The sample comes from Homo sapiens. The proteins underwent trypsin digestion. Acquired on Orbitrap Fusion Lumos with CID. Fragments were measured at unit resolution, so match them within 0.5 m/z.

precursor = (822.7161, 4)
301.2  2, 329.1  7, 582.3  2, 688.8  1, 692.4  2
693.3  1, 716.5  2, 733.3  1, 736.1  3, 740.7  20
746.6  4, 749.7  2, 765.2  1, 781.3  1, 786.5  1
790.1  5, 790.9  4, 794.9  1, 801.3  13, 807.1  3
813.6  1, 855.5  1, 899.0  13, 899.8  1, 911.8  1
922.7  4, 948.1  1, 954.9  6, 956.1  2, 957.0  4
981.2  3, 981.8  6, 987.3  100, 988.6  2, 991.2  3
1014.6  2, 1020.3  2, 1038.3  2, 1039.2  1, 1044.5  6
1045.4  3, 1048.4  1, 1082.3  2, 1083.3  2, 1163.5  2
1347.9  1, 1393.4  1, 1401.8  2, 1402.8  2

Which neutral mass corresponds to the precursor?
Evaluating 4 × (m/z − 1.00728) gives 3286.835 Da.

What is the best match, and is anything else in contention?
[+229.1629]-VPPAPVNK[+229.1629]DDFALVQRPGPGLSQEAAR
Estimated probability: 99%
Other contenders: none

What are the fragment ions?
m/z 329.1: b1
m/z 736.1: b16^3+
m/z 746.6: b10^2+
m/z 899.0: y17^2+ or y23^3+
m/z 922.7: y24^3+
m/z 954.9: y25^3+
m/z 957.0: y18^2+
m/z 987.3: y26^3+
m/z 991.2: b24^3+
m/z 1082.3: y11
m/z 1083.3: y11 isotope

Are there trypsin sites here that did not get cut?
Yes: after K8 (1 in all).

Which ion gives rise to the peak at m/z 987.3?
Ion: y26^3+. m/z: 987.3. Corresponds to the last 26 residues (PPAPVNKDDFALVQRPGPGLSQEAAR), charge 3+.

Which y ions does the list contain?
y11, y18, y24, y25 and y26.

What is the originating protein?
Coiled-coil and C2 domain-containing protein 1A (CC2D1A, Q6P1N0), residues 548 to 574.